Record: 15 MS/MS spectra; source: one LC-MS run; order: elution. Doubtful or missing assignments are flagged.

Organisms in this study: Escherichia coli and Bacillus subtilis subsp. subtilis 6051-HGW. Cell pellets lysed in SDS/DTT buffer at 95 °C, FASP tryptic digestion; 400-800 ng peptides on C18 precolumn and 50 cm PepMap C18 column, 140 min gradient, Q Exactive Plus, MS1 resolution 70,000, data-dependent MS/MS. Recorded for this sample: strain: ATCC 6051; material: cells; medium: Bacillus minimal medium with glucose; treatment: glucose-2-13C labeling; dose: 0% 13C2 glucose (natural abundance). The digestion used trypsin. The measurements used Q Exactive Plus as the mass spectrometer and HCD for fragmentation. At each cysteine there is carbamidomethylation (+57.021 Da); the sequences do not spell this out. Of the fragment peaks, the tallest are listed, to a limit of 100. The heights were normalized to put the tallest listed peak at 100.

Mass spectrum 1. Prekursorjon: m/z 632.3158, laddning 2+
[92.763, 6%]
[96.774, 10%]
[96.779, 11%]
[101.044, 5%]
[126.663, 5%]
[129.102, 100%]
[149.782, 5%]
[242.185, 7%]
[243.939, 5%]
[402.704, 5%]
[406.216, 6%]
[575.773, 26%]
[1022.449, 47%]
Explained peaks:
m/z 406.216: y_3 +MQK
m/z 1022.449: y_9
m/z 575.773: y_10^2+ +K
m/z 242.185: b_2 +IK
m/z 129.102: y_1-18
Call: IKAETDAEMQK (prob. 0.90)
Calculated monoisotopic mass: 1262.6177 Da; Precursor error: -0.5 ppm

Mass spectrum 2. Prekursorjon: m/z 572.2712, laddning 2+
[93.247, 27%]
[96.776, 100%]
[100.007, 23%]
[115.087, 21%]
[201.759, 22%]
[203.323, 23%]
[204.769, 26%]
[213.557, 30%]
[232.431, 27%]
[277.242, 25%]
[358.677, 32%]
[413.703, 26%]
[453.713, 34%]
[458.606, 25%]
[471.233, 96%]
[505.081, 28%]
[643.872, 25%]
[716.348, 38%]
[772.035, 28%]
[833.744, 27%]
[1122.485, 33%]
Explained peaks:
m/z 716.348: y_6
m/z 358.677: y_6^2+
m/z 471.233: y_8^2+ +PQ
m/z 413.703: y_7-18^2+
Call: AMPQHADAFR (prob. 0.60)

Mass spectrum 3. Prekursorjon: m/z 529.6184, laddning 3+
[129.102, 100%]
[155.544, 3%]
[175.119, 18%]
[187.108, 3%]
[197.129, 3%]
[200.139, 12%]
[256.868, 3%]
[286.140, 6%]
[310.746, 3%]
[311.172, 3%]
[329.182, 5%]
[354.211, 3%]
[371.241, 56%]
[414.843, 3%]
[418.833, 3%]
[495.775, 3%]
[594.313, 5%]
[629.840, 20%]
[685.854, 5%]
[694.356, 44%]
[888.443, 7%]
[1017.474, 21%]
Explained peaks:
m/z 175.119: y_1 +R
m/z 371.241: y_3 +PV
m/z 594.313: y_10^2+
m/z 629.840: y_11^2+ +A
m/z 694.356: y_12^2+ +E
m/z 200.139: b_2 +AK
m/z 329.182: b_3 +E
m/z 354.211: y_3-17
m/z 311.172: b_3-18
m/z 197.129: PV internal
Call: AKEAQGVNRFDPVR (prob. 0.90)
Calculated monoisotopic mass: 1585.8325 Da; Precursor error: +0.6 ppm

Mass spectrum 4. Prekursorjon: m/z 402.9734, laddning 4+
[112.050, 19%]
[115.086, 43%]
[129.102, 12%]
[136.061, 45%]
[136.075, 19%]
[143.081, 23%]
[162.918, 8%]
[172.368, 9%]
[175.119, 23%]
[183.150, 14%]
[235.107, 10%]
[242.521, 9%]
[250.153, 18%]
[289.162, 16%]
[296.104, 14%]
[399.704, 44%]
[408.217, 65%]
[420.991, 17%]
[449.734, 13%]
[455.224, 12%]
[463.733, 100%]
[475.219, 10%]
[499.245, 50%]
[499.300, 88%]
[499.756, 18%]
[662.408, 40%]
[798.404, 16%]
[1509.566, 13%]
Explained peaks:
m/z 175.119: y_1 +R
m/z 289.162: y_2 +N
m/z 499.300: y_4 +PI
m/z 250.153: y_4^2+
m/z 798.404: b_7
m/z 399.704: b_7^2+
m/z 463.733: b_8^2+ +Q
m/z 455.224: b_8-17^2+
m/z 136.075: immonium Y
Call: YRVGANHQALPINR (prob. 0.90)
Calculated monoisotopic mass: 1607.8645 Da; Precursor error: +0.0 ppm

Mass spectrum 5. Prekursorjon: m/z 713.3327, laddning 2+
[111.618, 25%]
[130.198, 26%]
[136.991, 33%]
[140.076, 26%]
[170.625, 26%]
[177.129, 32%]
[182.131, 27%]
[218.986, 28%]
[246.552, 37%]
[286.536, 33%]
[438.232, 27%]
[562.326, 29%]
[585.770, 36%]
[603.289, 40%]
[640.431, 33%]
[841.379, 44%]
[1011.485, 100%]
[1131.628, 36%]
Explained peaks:
m/z 438.232: y_4
m/z 841.379: y_8
m/z 1011.485: y_10 +GI
m/z 603.289: y_12^2+ +GH
Call: GYGHGIGMSQYGAK (prob. 0.90)
Calculated monoisotopic mass: 1424.6507 Da; Precursor error: +0.1 ppm

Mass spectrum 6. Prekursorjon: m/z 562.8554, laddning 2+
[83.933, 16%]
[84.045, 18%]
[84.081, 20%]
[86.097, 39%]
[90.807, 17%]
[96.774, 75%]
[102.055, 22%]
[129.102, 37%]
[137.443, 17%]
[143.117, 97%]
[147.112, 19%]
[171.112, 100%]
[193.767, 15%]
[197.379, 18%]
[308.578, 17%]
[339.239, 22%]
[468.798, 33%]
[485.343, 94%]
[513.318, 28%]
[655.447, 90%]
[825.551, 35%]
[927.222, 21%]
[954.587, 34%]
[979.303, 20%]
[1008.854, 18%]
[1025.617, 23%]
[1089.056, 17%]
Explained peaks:
m/z 147.112: y_1 +K
m/z 485.343: y_4 +PIK
m/z 655.447: y_6 +GL
m/z 825.551: y_8 +GL
m/z 954.587: y_9 +E
m/z 513.318: y_10^2+ +A
m/z 171.112: b_2 +VA
m/z 129.102: y_1-18
m/z 468.798: y_9-18^2+
m/z 143.117: a_2
m/z 339.239: PIK internal
m/z 84.045: immonium E-18
m/z 84.081: immonium K-17
m/z 86.097: immonium L/I
m/z 102.055: immonium E
Call: VAEGLGLPIKK (prob. 0.99)
Calculated monoisotopic mass: 1123.6965 Da; Precursor error: -0.2 ppm

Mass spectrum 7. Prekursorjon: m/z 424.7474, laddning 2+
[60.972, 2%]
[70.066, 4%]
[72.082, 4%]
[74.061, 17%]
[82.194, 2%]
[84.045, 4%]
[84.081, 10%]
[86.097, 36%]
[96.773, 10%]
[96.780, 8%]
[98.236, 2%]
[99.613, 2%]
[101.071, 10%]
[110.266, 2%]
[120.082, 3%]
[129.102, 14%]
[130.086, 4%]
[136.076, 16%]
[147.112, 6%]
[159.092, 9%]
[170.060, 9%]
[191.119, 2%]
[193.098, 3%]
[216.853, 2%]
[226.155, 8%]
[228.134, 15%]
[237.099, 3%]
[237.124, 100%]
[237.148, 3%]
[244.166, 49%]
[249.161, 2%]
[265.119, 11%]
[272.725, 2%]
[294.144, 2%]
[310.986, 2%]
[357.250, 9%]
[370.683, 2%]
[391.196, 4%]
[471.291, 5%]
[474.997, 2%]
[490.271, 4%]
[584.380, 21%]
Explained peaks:
m/z 147.112: y_1 +K
m/z 244.166: y_2 +P
m/z 357.250: y_3 +L
m/z 471.291: y_4 +N
m/z 584.380: y_5 +L
m/z 265.119: b_2 +TY
m/z 129.102: y_1-18
m/z 130.086: y_1-17
m/z 226.155: y_2-18
m/z 74.061: a_1
m/z 237.124: a_2
m/z 228.134: LN internal
m/z 391.196: YLN internal
m/z 70.066: immonium P
m/z 84.081: immonium K-17
m/z 86.097: immonium L/I
m/z 136.076: immonium Y
Call: TYLNLPK (prob. 0.99)
Calculated monoisotopic mass: 847.4804 Da; Precursor error: -0.1 ppm

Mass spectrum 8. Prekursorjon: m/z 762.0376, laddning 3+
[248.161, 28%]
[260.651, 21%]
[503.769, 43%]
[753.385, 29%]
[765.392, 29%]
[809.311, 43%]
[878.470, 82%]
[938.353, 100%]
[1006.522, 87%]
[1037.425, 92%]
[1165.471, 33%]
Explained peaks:
m/z 809.311: y_6
m/z 938.353: y_7 +E
m/z 1037.425: y_8 +V
m/z 1165.471: y_9 +Q
m/z 765.392: b_7
m/z 878.470: b_8 +I
m/z 1006.522: b_9 +Q
m/z 503.769: b_9^2+
Call: TNLVHEAIQIQVEDEETCR (prob. 0.90)
Calculated monoisotopic mass: 2283.0801 Da; Precursor error: +4.7 ppm

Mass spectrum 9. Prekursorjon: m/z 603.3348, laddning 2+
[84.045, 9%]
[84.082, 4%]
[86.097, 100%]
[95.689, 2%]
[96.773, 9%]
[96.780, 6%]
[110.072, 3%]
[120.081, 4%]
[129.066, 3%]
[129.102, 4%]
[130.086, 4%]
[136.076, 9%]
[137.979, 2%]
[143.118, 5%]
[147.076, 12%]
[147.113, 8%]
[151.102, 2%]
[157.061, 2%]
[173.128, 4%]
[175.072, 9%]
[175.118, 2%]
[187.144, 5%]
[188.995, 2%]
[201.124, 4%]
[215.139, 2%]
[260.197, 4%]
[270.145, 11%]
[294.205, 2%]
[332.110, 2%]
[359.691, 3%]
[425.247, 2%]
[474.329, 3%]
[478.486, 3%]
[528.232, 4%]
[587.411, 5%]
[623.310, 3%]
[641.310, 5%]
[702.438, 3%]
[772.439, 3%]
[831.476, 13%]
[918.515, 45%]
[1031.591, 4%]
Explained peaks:
m/z 147.113: y_1 +K
m/z 260.197: y_2 +I
m/z 474.329: y_4 +TI
m/z 587.411: y_5 +L
m/z 294.205: y_5^2+
m/z 702.438: y_6 +D
m/z 831.476: y_7 +E
m/z 918.515: y_8 +S
m/z 1031.591: y_9 +I
m/z 175.072: b_2 +SS
m/z 129.102: y_1-18
m/z 130.086: y_1-17
m/z 157.061: b_2-18
m/z 270.145: b_3-18
m/z 147.076: a_2
m/z 173.128: SI-28 internal
m/z 187.144: LT-28 internal
m/z 201.124: SI internal
m/z 215.139: LT internal
m/z 332.110: SED internal
m/z 84.045: immonium E-18
m/z 84.082: immonium K-17
m/z 86.097: immonium L/I
Call: SSISEDLTIIK (prob. 0.99)
Calculated monoisotopic mass: 1204.6551 Da; Precursor error: -0.0 ppm

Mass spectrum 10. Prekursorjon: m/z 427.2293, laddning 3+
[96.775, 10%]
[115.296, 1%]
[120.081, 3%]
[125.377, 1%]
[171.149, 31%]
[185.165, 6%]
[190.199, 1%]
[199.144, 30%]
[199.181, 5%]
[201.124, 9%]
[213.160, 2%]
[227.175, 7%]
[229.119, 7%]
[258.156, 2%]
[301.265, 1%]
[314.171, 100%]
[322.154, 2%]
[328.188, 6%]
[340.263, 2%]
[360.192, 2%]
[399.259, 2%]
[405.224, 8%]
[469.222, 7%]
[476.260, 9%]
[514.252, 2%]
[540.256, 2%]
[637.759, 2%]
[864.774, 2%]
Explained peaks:
m/z 322.154: y_2 +M[Oxidation]R
m/z 469.222: y_3 +F
m/z 540.256: y_4 +A
m/z 227.175: b_2 +IL
m/z 340.263: b_3 +I
m/z 258.156: y_2-64
m/z 405.224: y_3-64
m/z 476.260: y_4-64
m/z 199.181: a_2
m/z 120.081: immonium F
Call: ILIVDDAAFM[Oxidation]R (prob. 0.90)
Calculated monoisotopic mass: 1278.6642 Da; Precursor error: +1.5 ppm

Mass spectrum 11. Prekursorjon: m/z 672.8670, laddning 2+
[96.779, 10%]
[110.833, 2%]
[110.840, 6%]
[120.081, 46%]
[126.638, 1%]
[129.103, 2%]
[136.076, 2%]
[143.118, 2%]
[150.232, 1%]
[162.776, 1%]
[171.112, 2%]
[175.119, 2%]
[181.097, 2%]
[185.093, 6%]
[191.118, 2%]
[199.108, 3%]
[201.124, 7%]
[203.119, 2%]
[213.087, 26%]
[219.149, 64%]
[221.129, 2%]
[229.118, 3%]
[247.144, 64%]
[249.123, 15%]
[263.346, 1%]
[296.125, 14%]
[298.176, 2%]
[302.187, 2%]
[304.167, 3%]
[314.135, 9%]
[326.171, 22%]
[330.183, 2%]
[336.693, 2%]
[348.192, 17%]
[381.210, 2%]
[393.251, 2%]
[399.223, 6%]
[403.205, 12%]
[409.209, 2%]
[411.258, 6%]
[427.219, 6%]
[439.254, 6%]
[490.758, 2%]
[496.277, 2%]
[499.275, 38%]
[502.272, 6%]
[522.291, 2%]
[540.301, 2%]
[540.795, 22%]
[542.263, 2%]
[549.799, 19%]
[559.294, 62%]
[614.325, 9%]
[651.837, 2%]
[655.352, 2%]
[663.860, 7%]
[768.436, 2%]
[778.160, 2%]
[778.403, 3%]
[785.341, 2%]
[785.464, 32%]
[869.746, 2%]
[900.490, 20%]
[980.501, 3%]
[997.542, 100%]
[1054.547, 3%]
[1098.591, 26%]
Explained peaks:
m/z 175.119: y_1 +R
m/z 403.205: y_3 +NN
m/z 502.272: y_4 +V
m/z 559.294: y_5 +G
m/z 336.693: y_6^2+ +L
m/z 785.464: y_7 +I
m/z 900.490: y_8 +D
m/z 997.542: y_9 +P
m/z 499.275: y_9^2+
m/z 1098.591: y_10 +T
m/z 549.799: y_10^2+
m/z 247.144: b_2 +VF
m/z 348.192: b_3 +T
m/z 490.758: y_9-17^2+
m/z 540.795: y_10-18^2+
m/z 614.325: y_11-18^2+
m/z 330.183: b_3-18
m/z 542.263: b_5-18
m/z 655.352: b_6-18
m/z 768.436: b_7-18
m/z 219.149: a_2
m/z 663.860: precursor-18^2+
m/z 143.118: LG-28 internal
m/z 171.112: LG internal
m/z 181.097: TP-18 internal
m/z 185.093: PD-28 internal
m/z 199.108: TP internal
m/z 201.124: DI-28 internal
m/z 213.087: PD internal
m/z 221.129: FT-28 internal
m/z 229.118: DI internal
m/z 249.123: FT internal
m/z 296.125: TPD-18 internal
m/z 314.135: TPD internal
m/z 326.171: PDI internal
m/z 399.223: DILG internal
m/z 427.219: TPDI internal
m/z 439.254: PDIL internal
m/z 496.277: PDILG internal
m/z 120.081: immonium F
Call: VFTPDILGVNNR (prob. 0.99)
Calculated monoisotopic mass: 1343.7197 Da; Precursor error: -0.2 ppm

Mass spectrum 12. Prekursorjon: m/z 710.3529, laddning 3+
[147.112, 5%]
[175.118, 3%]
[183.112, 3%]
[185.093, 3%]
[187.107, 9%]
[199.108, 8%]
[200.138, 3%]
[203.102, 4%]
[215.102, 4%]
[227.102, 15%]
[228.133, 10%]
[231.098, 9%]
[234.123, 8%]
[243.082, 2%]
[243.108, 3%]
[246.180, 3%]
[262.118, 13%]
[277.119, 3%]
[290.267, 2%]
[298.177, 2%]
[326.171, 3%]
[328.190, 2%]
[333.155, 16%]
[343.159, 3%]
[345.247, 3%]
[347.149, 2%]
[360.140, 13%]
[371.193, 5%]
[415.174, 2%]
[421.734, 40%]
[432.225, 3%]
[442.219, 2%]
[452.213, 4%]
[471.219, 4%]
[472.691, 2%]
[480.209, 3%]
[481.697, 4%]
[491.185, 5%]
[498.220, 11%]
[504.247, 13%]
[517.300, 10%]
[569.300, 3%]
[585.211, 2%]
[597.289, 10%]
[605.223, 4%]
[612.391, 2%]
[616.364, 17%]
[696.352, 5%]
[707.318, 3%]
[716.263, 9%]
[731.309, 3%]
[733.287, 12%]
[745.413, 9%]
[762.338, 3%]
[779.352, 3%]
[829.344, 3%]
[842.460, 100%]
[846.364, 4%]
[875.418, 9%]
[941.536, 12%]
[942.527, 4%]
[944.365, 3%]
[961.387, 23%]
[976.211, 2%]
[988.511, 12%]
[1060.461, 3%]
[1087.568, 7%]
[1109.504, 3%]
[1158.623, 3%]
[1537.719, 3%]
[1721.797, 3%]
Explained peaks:
m/z 147.112: y_1 +K
m/z 246.180: y_2 +V
m/z 345.247: y_3 +V
m/z 517.300: y_5 +GD
m/z 616.364: y_6 +V
m/z 745.413: y_7 +E
m/z 842.460: y_8 +P
m/z 421.734: y_8^2+
m/z 941.536: y_9 +V
m/z 231.098: b_2 +TE
m/z 360.140: b_3 +E
m/z 491.185: b_4 +M
m/z 605.223: b_5 +N
m/z 733.287: b_6 +Q
m/z 846.364: b_7 +I
m/z 961.387: b_8 +D
m/z 1060.461: b_9 +V
m/z 716.263: b_6-17
m/z 829.344: b_7-17
m/z 944.365: b_8-17
m/z 203.102: a_2
m/z 187.107: DV-28 internal
m/z 199.108: PE-28 internal
m/z 200.138: VQ-28 internal
m/z 215.102: DV internal
m/z 227.102: PE internal
m/z 228.133: VQ internal
m/z 243.108: NQ internal
m/z 326.171: VPE internal
m/z 343.159: DVQ internal
m/z 371.193: VGDV internal
m/z 471.219: NQID internal
m/z 498.220: PEVGD internal
m/z 597.289: PEVGDV internal
Call: TEEMNQIDVQVPEVGDVVK (prob. 0.99)
Calculated monoisotopic mass: 2128.0358 Da; Precursor error: +0.5 ppm

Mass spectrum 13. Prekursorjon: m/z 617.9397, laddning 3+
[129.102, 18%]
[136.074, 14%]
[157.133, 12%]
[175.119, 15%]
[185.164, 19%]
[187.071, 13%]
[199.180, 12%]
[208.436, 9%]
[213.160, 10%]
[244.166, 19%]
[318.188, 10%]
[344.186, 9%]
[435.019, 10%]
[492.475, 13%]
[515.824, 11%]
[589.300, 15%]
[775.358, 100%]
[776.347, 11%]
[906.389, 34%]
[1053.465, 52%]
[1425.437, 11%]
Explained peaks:
m/z 175.119: y_1 +R
m/z 589.300: y_5
m/z 775.358: y_7 +GE
m/z 906.389: y_8 +M
m/z 1053.465: y_9 +F
m/z 187.071: GE internal
Call: FGFSCTVFMGEEDVAR (prob. 0.90)
Calculated monoisotopic mass: 1850.7968 Da; Precursor error: +0.3 ppm

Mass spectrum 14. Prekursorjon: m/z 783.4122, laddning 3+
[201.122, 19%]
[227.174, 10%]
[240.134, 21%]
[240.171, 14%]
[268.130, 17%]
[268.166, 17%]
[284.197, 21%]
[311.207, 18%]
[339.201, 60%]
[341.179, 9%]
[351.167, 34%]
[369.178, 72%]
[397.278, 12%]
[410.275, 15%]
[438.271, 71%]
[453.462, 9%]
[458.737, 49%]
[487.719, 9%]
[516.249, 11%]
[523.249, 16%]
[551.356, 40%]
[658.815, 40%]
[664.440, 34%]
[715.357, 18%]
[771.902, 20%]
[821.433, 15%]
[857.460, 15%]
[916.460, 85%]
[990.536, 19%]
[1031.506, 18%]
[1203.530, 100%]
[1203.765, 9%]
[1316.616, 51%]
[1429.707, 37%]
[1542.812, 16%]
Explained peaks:
m/z 916.460: y_8
m/z 458.737: y_8^2+
m/z 1031.506: y_9 +D
m/z 516.249: y_9^2+
m/z 1203.530: y_11 +GD
m/z 1316.616: y_12 +I
m/z 658.815: y_12^2+
m/z 1429.707: y_13 +L
m/z 715.357: y_13^2+
m/z 1542.812: y_14 +I
m/z 771.902: y_14^2+
m/z 821.433: y_15^2+ +V
m/z 990.536: y_19^2+
m/z 268.130: b_3 +[Gln->pyro-Glu]-QGV
m/z 369.178: b_4 +T
m/z 523.249: b_6 +PG
m/z 351.167: b_4-18
m/z 240.134: a_3
m/z 201.122: VT internal
m/z 227.174: IL internal
m/z 268.166: PGL internal
m/z 284.197: LAV internal
m/z 339.201: PGLA internal
m/z 397.278: LAVI internal
m/z 438.271: PGLAV internal
m/z 551.356: PGLAVI internal
Call: [Gln->pyro-Glu]-QGVTPGLAVILIGDDPASHSYVR (prob. 0.90)
Calculated monoisotopic mass: 2347.2172 Da; Precursor error: -1.0 ppm

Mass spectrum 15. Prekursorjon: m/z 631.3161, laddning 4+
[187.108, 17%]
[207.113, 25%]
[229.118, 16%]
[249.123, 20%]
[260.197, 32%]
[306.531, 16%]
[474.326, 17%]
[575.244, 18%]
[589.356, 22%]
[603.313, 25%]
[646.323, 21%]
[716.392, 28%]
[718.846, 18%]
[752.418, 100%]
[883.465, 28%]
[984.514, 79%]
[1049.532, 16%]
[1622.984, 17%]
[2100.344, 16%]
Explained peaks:
m/z 260.197: y_2 +LK
m/z 474.326: y_4 +TI
m/z 589.356: y_5 +D
m/z 752.418: y_6 +Y
m/z 883.465: y_7 +M
m/z 984.514: y_8 +T
m/z 187.108: b_2 +VS
m/z 229.118: VE internal
m/z 249.123: FT internal
Call: VSFEDEKLVENFTTMYDTILK (prob. 0.90)
Calculated monoisotopic mass: 2521.2298 Da; Precursor error: +2.2 ppm